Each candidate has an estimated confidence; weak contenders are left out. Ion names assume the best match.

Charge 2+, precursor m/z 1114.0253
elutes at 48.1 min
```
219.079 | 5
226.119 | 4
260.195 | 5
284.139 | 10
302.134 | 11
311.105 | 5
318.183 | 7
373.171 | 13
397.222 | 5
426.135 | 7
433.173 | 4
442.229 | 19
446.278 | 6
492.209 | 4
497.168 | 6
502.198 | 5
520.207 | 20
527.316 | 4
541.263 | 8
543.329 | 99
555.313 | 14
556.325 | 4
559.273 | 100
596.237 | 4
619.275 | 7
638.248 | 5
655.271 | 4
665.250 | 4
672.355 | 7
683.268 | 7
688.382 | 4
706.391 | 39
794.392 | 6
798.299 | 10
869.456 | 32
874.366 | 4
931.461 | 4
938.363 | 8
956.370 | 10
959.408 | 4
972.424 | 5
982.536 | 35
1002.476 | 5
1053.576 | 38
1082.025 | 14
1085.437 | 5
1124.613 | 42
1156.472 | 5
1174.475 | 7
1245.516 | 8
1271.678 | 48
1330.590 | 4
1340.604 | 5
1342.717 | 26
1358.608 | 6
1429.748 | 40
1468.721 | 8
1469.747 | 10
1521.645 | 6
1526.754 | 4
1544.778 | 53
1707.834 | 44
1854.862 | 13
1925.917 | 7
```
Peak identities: 260.195: y2 | 446.278: y3 | 543.329: y4 | 706.391: y5 | 869.456: y6 | 982.536: y7 | 1053.576: y8 | 1124.613: y9 | 1271.678: y10 | 1342.717: y11 | 1429.748: y12 | 1544.778: y13 | 1707.834: y14 | 1854.862: y15 | 1925.917: y16 | 302.134: b3 | 373.171: b4 | 520.207: b5 | 683.268: b6 | 798.299: b7 | 956.370: b9 | 1174.475: b11 | 1245.516: b12 | 1358.608: b13 | 1521.645: b14 | 1526.754: y13-18 | 502.198: b5-18 | 619.275: b6-64 | 665.250: b6-18 | 938.363: b9-18 | 1085.437: b10-18 | 1156.472: b11-18 | 492.209: a5 | 655.271: a6 | 1330.590: a13 | 1082.025: prec-64(2+) | 219.079: int(AM(+15.99)) | 284.139: int(PW) | 311.105: int(M(+15.99)Y) | 397.222: int(PWI) | 426.135: int(M(+15.99)YD) | 433.173: int(DVAM(+15.99)) | 497.168: int(AM(+15.99)YD)
First choice: SDVAM(+15.99)YDSAFAALYYPWIK [99%]
Modified residues: oxidation on M5; Molecular formula: C106H147N21O30S; Precursor error: +0.8 ppm; Intensity explained: 76%; Backbone bonds with an ion: 15 of 18; From protein: Phage tail sheath protein (FEAC_28460, A0A0D8FR14); Taxon: Ferrimicrobium acidiphilum; Neutral mass: 2226.036 Da

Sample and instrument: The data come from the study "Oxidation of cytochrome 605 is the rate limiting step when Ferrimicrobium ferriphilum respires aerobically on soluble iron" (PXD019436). Organism(s): Ferrimicrobium acidiphilum DSM 19497. Conditions of this sample: strain: DSM 19497; material: cells. The digesting enzyme was trypsin. Acquisition: HCD on Orbitrap Fusion.